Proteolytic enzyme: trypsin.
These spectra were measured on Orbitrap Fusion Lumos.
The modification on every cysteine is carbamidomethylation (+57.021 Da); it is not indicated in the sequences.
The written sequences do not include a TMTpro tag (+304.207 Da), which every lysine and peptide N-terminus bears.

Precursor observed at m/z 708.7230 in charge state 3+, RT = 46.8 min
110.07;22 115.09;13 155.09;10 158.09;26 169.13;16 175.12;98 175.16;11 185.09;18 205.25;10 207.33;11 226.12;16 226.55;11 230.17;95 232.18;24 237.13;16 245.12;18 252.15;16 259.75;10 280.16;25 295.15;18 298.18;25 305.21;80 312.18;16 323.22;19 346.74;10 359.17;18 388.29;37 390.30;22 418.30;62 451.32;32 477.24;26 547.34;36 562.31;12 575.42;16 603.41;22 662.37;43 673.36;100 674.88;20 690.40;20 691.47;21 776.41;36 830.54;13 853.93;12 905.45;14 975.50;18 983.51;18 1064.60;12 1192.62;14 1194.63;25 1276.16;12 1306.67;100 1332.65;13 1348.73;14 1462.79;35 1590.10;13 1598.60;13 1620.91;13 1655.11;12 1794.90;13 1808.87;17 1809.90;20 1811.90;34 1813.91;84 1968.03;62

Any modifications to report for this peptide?
Yes. Modification(s): deamidation on N3.

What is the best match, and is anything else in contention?
LEN(deam)NENKPVTNSR
Certainty: 95%

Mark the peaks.
m/z 673.36: y6
m/z 175.12: y1
m/z 305.21: intact tag
m/z 418.30: b1
m/z 662.37: b3
m/z 547.34: b2
m/z 776.41: b4
m/z 1462.79: y10
m/z 477.24: y4
m/z 158.09: y1-NH3
m/z 298.18: int. PVT
m/z 280.16: int. PVT-H2O
m/z 390.30: a1
m/z 674.88: y9++
m/z 245.12: y2-NH3
m/z 359.17: y3-NH3
m/z 905.45: b5
m/z 853.93: y12++

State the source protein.
YTH domain-containing family protein 2 (Ythdf2, Q91YT7), residues 515 to 527.